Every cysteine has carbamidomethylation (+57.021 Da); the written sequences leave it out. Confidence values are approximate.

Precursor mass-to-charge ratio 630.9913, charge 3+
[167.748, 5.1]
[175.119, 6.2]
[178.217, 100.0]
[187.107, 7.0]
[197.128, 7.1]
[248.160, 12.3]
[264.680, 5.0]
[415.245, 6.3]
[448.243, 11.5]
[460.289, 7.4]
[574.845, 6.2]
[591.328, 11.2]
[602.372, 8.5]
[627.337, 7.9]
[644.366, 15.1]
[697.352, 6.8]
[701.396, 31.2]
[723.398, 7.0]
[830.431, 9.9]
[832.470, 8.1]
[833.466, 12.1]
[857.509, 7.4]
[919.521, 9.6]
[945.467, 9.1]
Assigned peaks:
y2: 248.160
y4: 448.243
b4: 602.372
y6-NH3: 627.337
y6: 644.366
y7: 701.396
y8: 830.431
b6: 832.470
y9: 945.467
Peptide matches:
1. VK[+114.0429]FLVMNDEGPVAETK, secure
Calculated mass: 1889.9557 Da; Mass error: -1.9 ppm; Share of listed intensity explained: 36%; Cleavages seen: 8 of 15; Protein match: Uroplakin-3b-like protein 1 (UPK3BL1, B0FP48); Position in protein: 163-178; Species: Homo sapiens; Order not fixed by the main ion series: V1-L4, V5-M6, P11-V12, A13-E14, T15-K16

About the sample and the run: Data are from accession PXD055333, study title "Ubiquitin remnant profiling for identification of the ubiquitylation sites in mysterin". The analysed material came from Homo sapiens. Sample conditions: strain: HEK293T; material: cells; genotype: mysterin RING finger mutant (H4014N) overexpression; extract: K-ε-GG ubiquitin remnant peptide enrichment. The digestion used trypsin. Tandem mass spectra were obtained on Orbitrap Fusion Lumos by means of HCD fragmentation.